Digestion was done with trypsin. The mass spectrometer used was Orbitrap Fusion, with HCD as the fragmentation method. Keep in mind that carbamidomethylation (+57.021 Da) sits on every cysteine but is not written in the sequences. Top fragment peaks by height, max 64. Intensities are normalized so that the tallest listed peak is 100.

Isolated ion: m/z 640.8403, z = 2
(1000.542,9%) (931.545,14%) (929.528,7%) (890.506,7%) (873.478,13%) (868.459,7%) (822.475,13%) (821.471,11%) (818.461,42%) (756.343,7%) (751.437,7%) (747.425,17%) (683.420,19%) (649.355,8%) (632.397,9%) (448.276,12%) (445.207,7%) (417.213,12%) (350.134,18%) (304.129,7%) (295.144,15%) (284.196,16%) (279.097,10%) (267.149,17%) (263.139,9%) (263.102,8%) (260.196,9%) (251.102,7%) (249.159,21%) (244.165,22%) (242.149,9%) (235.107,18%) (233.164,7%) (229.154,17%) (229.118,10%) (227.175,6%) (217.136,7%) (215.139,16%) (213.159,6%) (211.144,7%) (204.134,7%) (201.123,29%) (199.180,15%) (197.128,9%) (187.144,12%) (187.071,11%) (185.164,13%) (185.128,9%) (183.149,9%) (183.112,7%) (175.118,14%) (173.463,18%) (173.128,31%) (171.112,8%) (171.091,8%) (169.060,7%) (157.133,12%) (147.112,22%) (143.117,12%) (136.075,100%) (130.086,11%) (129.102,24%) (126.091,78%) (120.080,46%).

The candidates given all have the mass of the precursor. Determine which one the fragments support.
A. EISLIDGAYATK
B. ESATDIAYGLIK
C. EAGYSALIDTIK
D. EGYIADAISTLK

Answer: D, EGYIADAISTLK. The b and y ions that match come to 1 for A, 2 for B, 2 for C and 9 for D.

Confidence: 99%
Fragment annotation: 129.102 = y1-H2O+ | 130.086 = y1-NH3+ | 136.075 = imm(Y) | 147.112 = y1+ | 169.060 = b2-H2O+ | 187.071 = b2+ | 260.196 = y2+ | 350.134 = b3+ | 445.207 = b4-H2O+ | 448.276 = y4+ | 632.397 = y6+ | 747.425 = y7+ | 818.461 = y8+ | 931.545 = y9+